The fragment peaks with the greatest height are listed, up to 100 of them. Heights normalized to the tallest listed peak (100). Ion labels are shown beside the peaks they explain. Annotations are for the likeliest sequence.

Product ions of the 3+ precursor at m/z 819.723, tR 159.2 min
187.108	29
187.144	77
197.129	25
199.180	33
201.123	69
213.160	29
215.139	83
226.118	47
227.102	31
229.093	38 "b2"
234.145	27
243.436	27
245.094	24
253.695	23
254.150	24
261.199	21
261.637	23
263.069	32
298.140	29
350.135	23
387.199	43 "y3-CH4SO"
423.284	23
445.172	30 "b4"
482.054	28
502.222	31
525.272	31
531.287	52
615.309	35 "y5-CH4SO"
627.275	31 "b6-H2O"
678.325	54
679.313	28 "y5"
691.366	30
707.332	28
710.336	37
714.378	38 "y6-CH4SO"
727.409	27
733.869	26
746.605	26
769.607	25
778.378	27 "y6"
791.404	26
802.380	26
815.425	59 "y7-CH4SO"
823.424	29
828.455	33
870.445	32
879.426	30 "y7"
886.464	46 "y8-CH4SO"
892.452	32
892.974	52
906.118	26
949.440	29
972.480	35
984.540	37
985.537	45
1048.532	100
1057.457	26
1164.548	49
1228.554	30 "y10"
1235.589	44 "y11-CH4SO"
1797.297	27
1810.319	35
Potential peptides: {"NNESVTVVTDVADYATVLDEM[Oxidation]R": "90%"}
PTMs: oxidation on M21 | Explained intensity: 22% | Backbone bonds with an ion: 6 of 21 | Protein match: Bifunctional purine biosynthesis protein PurH (purH, Q8KFK6) | Taxon: Chlorobaculum tepidum | Precursor neutral mass: 2456.147 Da | Order not fixed by the main ion series: E3-S4, V5-A12, D13-A15, L18-R22

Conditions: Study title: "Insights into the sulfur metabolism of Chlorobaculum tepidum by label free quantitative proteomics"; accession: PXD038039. The material is from Chlorobaculum tepidum TLS. Sample details: material: whole cell lysate; time: 20 hours post incubation. Enzymatic digestion was performed using trypsin. Fragmentation technique: HCD.